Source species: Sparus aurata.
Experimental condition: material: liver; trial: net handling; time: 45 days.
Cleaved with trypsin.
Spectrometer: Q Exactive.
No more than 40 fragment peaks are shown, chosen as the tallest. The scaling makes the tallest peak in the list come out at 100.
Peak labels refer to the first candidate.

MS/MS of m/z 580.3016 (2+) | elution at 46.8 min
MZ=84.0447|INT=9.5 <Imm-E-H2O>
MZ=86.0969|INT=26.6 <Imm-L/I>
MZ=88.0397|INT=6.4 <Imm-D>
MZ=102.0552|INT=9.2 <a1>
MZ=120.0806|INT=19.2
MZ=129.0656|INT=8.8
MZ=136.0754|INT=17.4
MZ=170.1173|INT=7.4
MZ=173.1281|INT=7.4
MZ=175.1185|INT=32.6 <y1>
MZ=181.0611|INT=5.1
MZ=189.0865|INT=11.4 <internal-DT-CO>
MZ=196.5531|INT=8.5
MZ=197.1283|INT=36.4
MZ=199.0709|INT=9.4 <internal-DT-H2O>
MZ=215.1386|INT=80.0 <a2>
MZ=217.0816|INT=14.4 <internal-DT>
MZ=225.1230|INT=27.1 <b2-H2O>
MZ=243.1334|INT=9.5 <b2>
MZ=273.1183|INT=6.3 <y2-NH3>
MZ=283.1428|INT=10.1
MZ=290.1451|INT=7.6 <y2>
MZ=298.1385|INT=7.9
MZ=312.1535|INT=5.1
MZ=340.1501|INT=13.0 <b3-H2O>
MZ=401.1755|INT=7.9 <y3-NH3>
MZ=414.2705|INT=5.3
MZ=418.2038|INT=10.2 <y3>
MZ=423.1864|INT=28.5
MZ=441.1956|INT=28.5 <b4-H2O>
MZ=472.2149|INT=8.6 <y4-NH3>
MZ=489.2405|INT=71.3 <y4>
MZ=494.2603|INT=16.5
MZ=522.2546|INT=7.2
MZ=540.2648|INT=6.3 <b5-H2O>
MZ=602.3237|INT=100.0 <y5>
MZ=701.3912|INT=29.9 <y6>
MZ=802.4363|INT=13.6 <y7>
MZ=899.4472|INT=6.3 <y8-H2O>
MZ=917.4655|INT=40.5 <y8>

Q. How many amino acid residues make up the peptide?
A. The peptide is 10 residues long.

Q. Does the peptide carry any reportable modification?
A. No modification to report.

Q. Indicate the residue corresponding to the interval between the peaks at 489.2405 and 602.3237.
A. gap=113.0832; residue=leucine or isoleucine (L/I); residue mass=113.0841

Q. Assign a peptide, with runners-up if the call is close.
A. EIDTVIAQDR, probability 99%

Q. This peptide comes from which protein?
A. Cytochrome P450 2F3-like (LOC115594938, A0A671WVC7), residues 358 to 367 (shared; other genes: 2).

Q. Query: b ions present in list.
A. b2.

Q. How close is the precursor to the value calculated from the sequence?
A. We calculate m/z 580.3013, so the error is +0.5 ppm.